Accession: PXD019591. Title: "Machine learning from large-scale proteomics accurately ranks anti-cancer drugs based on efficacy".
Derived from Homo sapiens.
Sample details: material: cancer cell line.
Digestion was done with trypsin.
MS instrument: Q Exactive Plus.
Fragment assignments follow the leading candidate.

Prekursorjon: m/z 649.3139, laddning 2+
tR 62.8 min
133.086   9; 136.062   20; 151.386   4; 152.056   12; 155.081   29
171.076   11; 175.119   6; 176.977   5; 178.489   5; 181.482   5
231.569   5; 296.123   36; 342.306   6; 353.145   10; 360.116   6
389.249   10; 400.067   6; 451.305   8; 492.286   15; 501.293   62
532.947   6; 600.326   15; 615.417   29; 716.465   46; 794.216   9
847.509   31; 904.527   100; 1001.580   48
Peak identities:
175.119 → y1
389.249 → y3
615.417 → y5
716.465 → y6
847.509 → y7
904.527 → y8
1001.580 → y9
501.293 → y9^2+
492.286 → y9-H2O^2+
296.123 → b3-H3PO4
353.145 → b4-H3PO4
600.326 → parent-H3PO4^2+
155.081 → int. PG
Hits:
1. S[Phospho]EPGMTLLTIR (prob. 99%)
Mods: phosphorylation on S1
Theoretical neutral mass: 1296.6149 Da
Explained intensity: 79%
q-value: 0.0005
From protein: Axin interactor, dorsalization-associated protein (AIDA, Q96BJ3)
Organism: Homo sapiens
Precursor neutral mass: 1296.613 Da
Termini: one end was not made by the enzyme